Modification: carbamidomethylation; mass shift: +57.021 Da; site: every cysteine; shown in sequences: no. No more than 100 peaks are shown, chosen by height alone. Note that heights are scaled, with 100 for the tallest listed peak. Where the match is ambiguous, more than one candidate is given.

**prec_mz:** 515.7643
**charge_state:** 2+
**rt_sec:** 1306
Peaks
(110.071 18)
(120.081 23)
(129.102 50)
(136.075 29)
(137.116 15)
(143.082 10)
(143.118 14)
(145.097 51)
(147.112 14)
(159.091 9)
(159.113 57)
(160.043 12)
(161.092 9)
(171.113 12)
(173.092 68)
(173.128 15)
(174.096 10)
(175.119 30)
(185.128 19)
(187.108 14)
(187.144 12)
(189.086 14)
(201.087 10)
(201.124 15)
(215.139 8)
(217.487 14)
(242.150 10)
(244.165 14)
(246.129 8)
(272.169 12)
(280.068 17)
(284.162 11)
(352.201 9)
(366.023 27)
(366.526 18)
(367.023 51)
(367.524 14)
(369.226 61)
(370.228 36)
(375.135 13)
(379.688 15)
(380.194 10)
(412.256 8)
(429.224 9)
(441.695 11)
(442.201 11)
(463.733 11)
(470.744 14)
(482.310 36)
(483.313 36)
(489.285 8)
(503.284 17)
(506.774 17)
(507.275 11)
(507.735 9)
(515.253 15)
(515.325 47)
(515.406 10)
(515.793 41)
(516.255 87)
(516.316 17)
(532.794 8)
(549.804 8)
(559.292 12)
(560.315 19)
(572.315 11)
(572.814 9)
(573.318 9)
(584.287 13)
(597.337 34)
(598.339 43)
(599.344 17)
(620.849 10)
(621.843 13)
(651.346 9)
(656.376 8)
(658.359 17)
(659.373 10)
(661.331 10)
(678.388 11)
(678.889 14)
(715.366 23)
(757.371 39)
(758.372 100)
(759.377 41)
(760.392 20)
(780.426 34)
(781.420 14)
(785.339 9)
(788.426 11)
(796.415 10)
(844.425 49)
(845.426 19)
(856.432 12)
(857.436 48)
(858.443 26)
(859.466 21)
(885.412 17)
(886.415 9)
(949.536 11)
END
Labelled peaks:
mz,ion
185.128,y1
242.150,y2
412.256,y4
559.292,y5
658.359,y6
844.425,y8
187.108,b2
780.426,y8-CH4SO
463.733,y9-NH3++
159.113,a2
845.426,y8 isotope
Match: SVGEVM[Oxidation]GIGR[Label:13C(6)15N(4)] (likely, 75%); alternatively none of these (long shot, 25%)

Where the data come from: The sample under study is from Homo sapiens. The sample: strain: PC-3; material: cells; extract: streptavidin pull-down of APEX-biotinylated proteins; silac mix: light empty-vector APEX control and heavy APEX-G3BP1. Enzymatic digestion was performed using trypsin. Instrument: Orbitrap Fusion Lumos (fragmentation by HCD).